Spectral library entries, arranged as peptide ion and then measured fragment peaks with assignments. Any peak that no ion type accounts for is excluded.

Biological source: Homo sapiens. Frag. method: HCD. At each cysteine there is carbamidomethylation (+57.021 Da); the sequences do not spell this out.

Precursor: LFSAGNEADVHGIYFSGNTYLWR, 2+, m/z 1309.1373
• m/z=110.07; height=17.4; id=Imm-H
• m/z=120.08; height=18.1; id=Imm-F
• m/z=136.08; height=8.9; id=Imm-Y
• m/z=159.09; height=37.5; id=Imm-W
• m/z=175.12; height=75.5; id=y1+
• m/z=233.17; height=15.2; id=a2+
• m/z=261.16; height=14.8; id=b2+
• m/z=344.17; height=8.6; id=y2-NH3+
• m/z=348.19; height=12.6; id=b3+
• m/z=361.20; height=28.4; id=y2+
• m/z=401.22; height=9.5; id=b4-H2O+
• m/z=474.28; height=18.7; id=y3+
• m/z=637.35; height=14.3; id=y4+
• m/z=702.31; height=10.9; id=b7-NH3+
• m/z=719.34; height=13.4; id=b7+
• m/z=738.40; height=10.8; id=y5+
• m/z=790.38; height=8.2; id=b8+
• m/z=807.40; height=17.2; id=y13++
• m/z=905.40; height=33.0; id=b9+
• m/z=909.46; height=22.1; id=y7+
• m/z=996.49; height=37.7; id=y8+
• m/z=1004.47; height=15.1; id=b10+
• m/z=1100.02; height=15.0; id=y19++
• m/z=1113.54; height=13.8; id=a11+
• m/z=1135.54; height=12.1; id=y20++
• m/z=1141.53; height=52.5; id=b11+
• m/z=1143.56; height=42.4; id=y9+
• m/z=1170.55; height=9.6; id=a12+
• m/z=1179.06; height=23.9; id=y21++
• m/z=1198.55; height=27.2; id=b12+
• m/z=1283.64; height=9.9; id=a13+
• m/z=1300.13; height=22.2; id=precursor-H2O++
• m/z=1300.63; height=54.2; id=precursor-NH3++
• m/z=1306.63; height=76.0; id=y10+
• m/z=1311.64; height=33.1; id=b13+
• m/z=1419.71; height=18.9; id=y11+
• m/z=1474.70; height=15.0; id=b14+
• m/z=1476.73; height=100.0; id=y12+
• m/z=1613.79; height=73.3; id=y13+
• m/z=1712.86; height=31.9; id=y14+
• m/z=1827.89; height=14.9; id=y15+
• m/z=1898.93; height=11.6; id=y16+
How sure: secure

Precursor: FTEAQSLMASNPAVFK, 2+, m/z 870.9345
• m/z=101.07; height=17.1; id=Imm-Q
• m/z=120.08; height=69.1; id=Imm-F
• m/z=129.10; height=38.2; id=y1-H2O+
• m/z=130.09; height=20.5; id=y1-NH3+
• m/z=147.11; height=58.8; id=y1+
• m/z=173.13; height=12.5; id=internal SL-CO
• m/z=200.10; height=8.7; id=internal AQ
• m/z=201.12; height=20.1; id=internal SL
• m/z=221.13; height=34.6; id=a2+
• m/z=231.11; height=34.7; id=b2-H2O+
• m/z=249.12; height=17.7; id=b2+
• m/z=294.18; height=47.7; id=y2+
• m/z=360.16; height=35.2; id=b3-H2O+
• m/z=378.16; height=12.8; id=b3+
• m/z=449.20; height=19.2; id=b4+
• m/z=561.34; height=54.0; id=y5+
• m/z=762.41; height=35.5; id=y7+
• m/z=777.39; height=10.3; id=b7+
• m/z=833.45; height=55.4; id=y8+
• m/z=861.92; height=56.7; id=precursor-H2O++
• m/z=964.50; height=100.0; id=y9+
• m/z=1077.58; height=19.2; id=y10+
• m/z=1164.60; height=71.3; id=y11+
• m/z=1275.64; height=12.2; id=y12-NH3+
How sure: secure

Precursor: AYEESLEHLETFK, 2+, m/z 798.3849
• m/z=102.05; height=4.9; id=Imm-E
• m/z=110.07; height=10.0; id=Imm-H
• m/z=120.08; height=14.6; id=Imm-F
• m/z=129.10; height=13.6; id=y1-H2O+
• m/z=130.09; height=11.8; id=y1-NH3+
• m/z=136.08; height=61.3; id=Imm-Y
• m/z=147.11; height=22.5; id=y1+
• m/z=207.11; height=100.0; id=a2+
• m/z=231.10; height=3.5; id=internal ET
• m/z=235.11; height=40.9; id=b2+
• m/z=241.08; height=5.0; id=internal EE-H2O
• m/z=251.15; height=4.5; id=internal HL
• m/z=259.09; height=8.0; id=internal EE
• m/z=265.12; height=8.1; id=internal YE-CO
• m/z=267.11; height=4.9; id=internal EH
• m/z=293.11; height=10.4; id=internal YE
• m/z=294.18; height=12.2; id=y2+
• m/z=328.11; height=5.2; id=internal EES-H2O
• m/z=346.13; height=4.0; id=internal EES
• m/z=362.18; height=3.6; id=internal LEH-H2O
• m/z=364.15; height=8.6; id=b3+
• m/z=380.19; height=9.3; id=internal LEH
• m/z=395.23; height=10.1; id=y3+
• m/z=467.22; height=4.0; id=internal SLEH
• m/z=506.26; height=3.6; id=y4-H2O+
• m/z=524.27; height=13.0; id=y4+
• m/z=552.29; height=3.6; id=y9++
• m/z=619.34; height=5.9; id=y5-H2O+
• m/z=637.36; height=14.2; id=y5+
• m/z=774.42; height=20.1; id=y6+
• m/z=885.45; height=6.4; id=y7-H2O+
• m/z=903.46; height=13.9; id=y7+
• m/z=931.42; height=3.6; id=a8+
• m/z=959.41; height=4.1; id=b8+
• m/z=1016.54; height=9.0; id=y8+
• m/z=1103.57; height=17.0; id=y9+
• m/z=1232.62; height=8.3; id=y10+
• m/z=1361.66; height=6.4; id=y11+
How sure: secure

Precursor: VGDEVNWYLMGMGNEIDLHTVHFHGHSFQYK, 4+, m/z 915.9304
• m/z=104.05; height=42.5; id=Imm-M
• m/z=129.10; height=13.0; id=a2+
• m/z=136.08; height=58.4; id=Imm-Y
• m/z=159.09; height=23.0; id=Imm-W
• m/z=245.08; height=22.7; id=internal DE
• m/z=249.16; height=36.0; id=internal YL-CO
• m/z=272.12; height=39.9; id=b3+
• m/z=273.14; height=30.3; id=internal NW-CO
• m/z=277.16; height=33.0; id=internal YL
• m/z=301.13; height=41.1; id=internal NW
• m/z=302.10; height=28.1; id=internal GDE
• m/z=302.15; height=13.4; id=internal LMG
• m/z=310.18; height=14.6; id=y2+
• m/z=322.16; height=20.4; id=internal WY-CO
• m/z=350.15; height=18.8; id=internal WY
• m/z=373.17; height=24.9; id=a4+
• m/z=383.16; height=15.4; id=b4-H2O+
• m/z=400.20; height=13.8; id=internal VNW
• m/z=401.17; height=70.5; id=b4+
• m/z=464.19; height=43.2; id=internal NWY
• m/z=472.24; height=26.1; id=a5+
• m/z=500.24; height=24.1; id=b5+
• m/z=577.28; height=18.1; id=internal NWYL
• m/z=597.25; height=15.5; id=b6-NH3+
• m/z=614.28; height=16.4; id=b6+
• m/z=672.34; height=15.8; id=y5+
• m/z=744.36; height=20.2; id=y12++
• m/z=756.03; height=21.5; id=y19+++
• m/z=783.33; height=17.8; id=b7-NH3+
• m/z=800.36; height=27.2; id=b7+
• m/z=812.90; height=21.4; id=y13++
• m/z=813.39; height=27.7; id=y13++ iso1
• m/z=818.72; height=28.6; id=y21+++
• m/z=862.40; height=27.1; id=y22+++
• m/z=862.74; height=50.7; id=y22+++ iso1
• m/z=866.42; height=29.8; id=y7+
• m/z=869.44; height=32.2; id=y14++
• m/z=900.10; height=15.9; id=y23+++
• m/z=926.95; height=44.5; id=y15++
• m/z=946.40; height=16.9; id=b8-NH3+
• m/z=963.42; height=18.9; id=b8+
• m/z=983.49; height=44.1; id=y16++
• m/z=1003.48; height=21.3; id=y8+
• m/z=1048.02; height=18.9; id=y17++
• m/z=1048.52; height=26.5; id=a9+
• m/z=1076.51; height=14.2; id=b9+
• m/z=1105.04; height=17.7; id=y18++
• m/z=1125.04; height=18.3; id=y19-NH3++
• m/z=1133.55; height=81.5; id=y19++
• m/z=1150.55; height=13.5; id=y9+
• m/z=1199.07; height=28.9; id=y20++
• m/z=1218.57; height=13.7; id=y21-H2O++
• m/z=1219.07; height=22.4; id=y21-NH3++
• m/z=1227.58; height=100.0; id=y21++
• m/z=1284.59; height=16.9; id=y22-NH3++
• m/z=1287.61; height=19.8; id=y10+
• m/z=1293.10; height=63.5; id=y22++
• m/z=1349.64; height=30.2; id=y23++
• m/z=1431.17; height=18.9; id=y24++
How sure: secure